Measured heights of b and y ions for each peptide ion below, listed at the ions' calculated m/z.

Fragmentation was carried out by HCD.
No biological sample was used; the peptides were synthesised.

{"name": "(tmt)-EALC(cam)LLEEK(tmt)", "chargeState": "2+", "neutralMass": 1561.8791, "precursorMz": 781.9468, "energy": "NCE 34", "peaks": {"359.21": [98, "b1"], "376.28": [100, "y1"], "430.25": [96, "b2"], "505.32": [90, "y2"], "543.33": [98, "b3"], "634.36": [87, "y3"], "703.36": [90, "b4"], "747.45": [87, "y4"], "816.45": [91, "b5"], "860.53": [56, "y5"], "929.53": [74, "b6"], "1020.56": [90, "y6"], "1058.58": [80, "b7"], "1133.64": [56, "y7"], "1187.62": [46, "b8"], "1204.68": [74, "y8"]}}

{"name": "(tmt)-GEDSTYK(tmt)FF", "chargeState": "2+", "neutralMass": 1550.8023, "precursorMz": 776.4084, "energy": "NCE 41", "peaks": {"287.19": [14, "b1"], "416.23": [20, "b2"], "531.26": [100, "b3"], "618.29": [25, "b4"], "620.33": [16, "b7++"], "670.41": [26, "y3"], "693.87": [5, "b8++"], "719.34": [42, "b5"], "833.48": [18, "y4"], "882.40": [35, "b6"], "934.52": [8, "y5"], "1021.56": [21, "y6"], "1136.58": [5, "y7"]}}

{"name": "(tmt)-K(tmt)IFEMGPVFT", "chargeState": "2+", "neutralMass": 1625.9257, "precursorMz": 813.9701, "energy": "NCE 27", "peaks": {"267.13": [5, "y2"], "463.26": [4, "y4"], "520.28": [3, "y5"], "554.34": [5, "b5++"], "582.85": [15, "b6++"], "587.43": [2, "b1"], "631.37": [16, "b7++"], "651.32": [2, "y6"], "680.91": [100, "b8++"], "700.51": [2, "b2"], "754.44": [75, "b9++"], "847.58": [3, "b3"], "976.62": [8, "b4"], "1107.66": [10, "b5"], "1164.69": [13, "b6"], "1360.81": [7, "b8"]}}

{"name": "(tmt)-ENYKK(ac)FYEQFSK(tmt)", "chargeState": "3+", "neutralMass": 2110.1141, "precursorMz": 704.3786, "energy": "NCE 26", "peaks": {"369.72": [4, "y4++"], "376.28": [44, "y1"], "463.31": [100, "y2"], "467.76": [19, "b5++"], "515.77": [4, "y6++"], "541.30": [28, "b6++"], "610.38": [82, "y3"], "622.83": [21, "b7++"], "674.36": [7, "y8++"], "687.35": [16, "b8++"], "738.43": [49, "y4"], "751.38": [10, "b9++"], "764.41": [17, "b4"], "824.91": [5, "b10++"], "867.48": [49, "y5"], "934.52": [20, "b5"], "1030.54": [30, "y6"], "1081.59": [14, "b6"], "1373.69": [5, "b8"]}}

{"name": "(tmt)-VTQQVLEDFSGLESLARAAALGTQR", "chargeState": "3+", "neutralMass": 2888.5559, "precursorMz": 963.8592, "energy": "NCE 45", "peaks": {"175.12": [65, "y1"], "303.18": [12, "y2"], "329.24": [68, "b1"], "404.23": [5, "y3"], "430.29": [42, "b2"], "461.25": [14, "y4"], "472.28": [2, "y9++"], "558.34": [59, "b3"], "564.34": [3, "y11++"], "574.33": [10, "y5"], "607.85": [15, "y12++"], "645.37": [12, "y6"], "672.37": [4, "y13++"], "686.40": [100, "b4"], "716.40": [17, "y7"], "785.47": [52, "b5"], "787.44": [32, "y8"], "800.94": [2, "y16++"], "874.48": [19, "y17++"], "898.56": [16, "b6"], "931.99": [4, "y18++"], "996.51": [2, "y19++"], "1014.58": [3, "y10"], "1027.60": [9, "b7"], "1053.05": [2, "y20++"], "1102.59": [2, "y21++"], "1142.63": [20, "b8"], "1289.69": [2, "b9"], "1433.75": [3, "b11"]}}

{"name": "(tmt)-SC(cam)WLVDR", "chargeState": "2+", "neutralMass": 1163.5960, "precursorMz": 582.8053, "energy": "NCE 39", "peaks": {"175.12": [100, "y1"], "290.15": [6, "y2"], "317.20": [9, "b1"], "389.21": [6, "y3"], "477.23": [28, "b2"], "502.30": [5, "y4"], "663.31": [44, "b3"], "688.38": [7, "y5"], "776.40": [34, "b4"], "848.41": [6, "y6"], "875.46": [9, "b5"], "990.49": [24, "b6"]}}

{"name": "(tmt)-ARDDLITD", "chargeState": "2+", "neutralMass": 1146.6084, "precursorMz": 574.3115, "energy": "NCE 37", "peaks": {"134.04": [2, "y1"], "235.09": [19, "y2"], "301.21": [1, "b1"], "344.18": [100, "b4++"], "400.73": [26, "b5++"], "457.27": [17, "b6++"], "507.79": [7, "b7++"], "572.34": [1, "b3"], "687.36": [10, "b4"], "800.45": [10, "b5"], "913.53": [4, "b6"]}}

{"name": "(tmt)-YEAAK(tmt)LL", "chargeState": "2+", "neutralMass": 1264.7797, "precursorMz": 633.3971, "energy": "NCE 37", "peaks": {"393.23": [59, "b1"], "511.31": [100, "b5++"], "522.28": [82, "b2"], "567.85": [63, "b6++"], "593.31": [52, "b3"], "602.44": [21, "y3"], "664.35": [49, "b4"], "673.48": [31, "y4"], "744.52": [49, "y5"], "873.56": [45, "y6"]}}

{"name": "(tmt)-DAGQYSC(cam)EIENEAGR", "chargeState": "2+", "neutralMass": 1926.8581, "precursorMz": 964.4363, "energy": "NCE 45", "peaks": {"175.12": [45, "y1"], "232.14": [12, "y2"], "303.18": [41, "y3"], "345.20": [100, "b1"], "416.23": [28, "b2"], "432.22": [8, "y4"], "473.26": [35, "b3"], "546.26": [19, "y5"], "601.31": [58, "b4"], "675.31": [4, "y6"], "764.38": [14, "b5"], "788.39": [8, "y7"], "851.41": [9, "b6"], "917.43": [2, "y8"], "1011.44": [4, "b7"], "1077.46": [2, "y9"], "1140.48": [8, "b8"], "1164.49": [2, "y10"], "1327.56": [1, "y11"], "1583.68": [2, "y14"]}}

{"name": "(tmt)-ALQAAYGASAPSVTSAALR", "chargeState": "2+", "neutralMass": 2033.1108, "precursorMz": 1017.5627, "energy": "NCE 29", "peaks": {"175.12": [28, "y1"], "288.20": [5, "y2"], "301.21": [66, "b1"], "359.24": [4, "y3"], "414.29": [60, "b2"], "430.28": [4, "y4"], "517.31": [7, "y5"], "542.35": [79, "b3"], "613.39": [74, "b4"], "618.36": [11, "y6"], "684.42": [90, "b5"], "717.43": [4, "y7"], "847.49": [64, "b6"], "867.46": [3, "y18++"], "901.51": [62, "y9"], "904.51": [28, "b7"], "972.55": [23, "y10"], "975.55": [38, "b8"], "1059.58": [44, "y11"], "1062.58": [33, "b9"], "1130.62": [26, "y12"], "1133.62": [43, "b10"], "1187.64": [100, "y13"], "1317.70": [4, "b12"], "1350.70": [77, "y14"], "1416.77": [7, "b13"], "1421.74": [74, "y15"], "1492.78": [64, "y16"], "1604.85": [8, "b15"], "1620.83": [52, "y17"], "1675.89": [6, "b16"], "1733.92": [35, "y18"], "1746.92": [5, "b17"], "1860.01": [9, "b18"]}}

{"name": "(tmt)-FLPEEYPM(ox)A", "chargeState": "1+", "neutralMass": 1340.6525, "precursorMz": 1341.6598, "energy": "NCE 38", "peaks": {"237.09": [5, "y2"], "334.14": [18, "y3"], "377.24": [100, "b1"], "490.32": [72, "b2"], "497.21": [1, "y4"], "587.38": [2, "b3"], "716.42": [19, "b4"], "845.46": [26, "b5"], "1008.52": [5, "b6"]}}

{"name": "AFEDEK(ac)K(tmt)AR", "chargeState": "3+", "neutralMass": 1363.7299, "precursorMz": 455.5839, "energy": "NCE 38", "peaks": {"175.12": [15, "y1"], "219.11": [10, "b2"], "246.16": [3, "y2"], "302.21": [5, "y3++"], "387.26": [10, "y4++"], "451.78": [38, "y5++"], "509.30": [52, "y6++"], "573.82": [100, "y7++"], "647.35": [21, "y8++"]}}

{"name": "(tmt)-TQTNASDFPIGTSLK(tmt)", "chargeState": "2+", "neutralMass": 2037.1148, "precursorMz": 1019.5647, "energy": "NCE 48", "peaks": {"331.22": [100, "b1"], "376.28": [87, "y1"], "459.28": [78, "b2"], "489.36": [28, "y2"], "560.32": [40, "b3"], "576.39": [22, "y3"], "674.37": [68, "b4"], "677.44": [15, "y4"], "734.46": [25, "y5"], "745.40": [26, "b5"], "832.44": [10, "b6"], "847.55": [5, "y6"], "944.60": [17, "y7"], "947.46": [90, "b7"], "1091.67": [6, "y8"], "1094.53": [9, "b8"]}}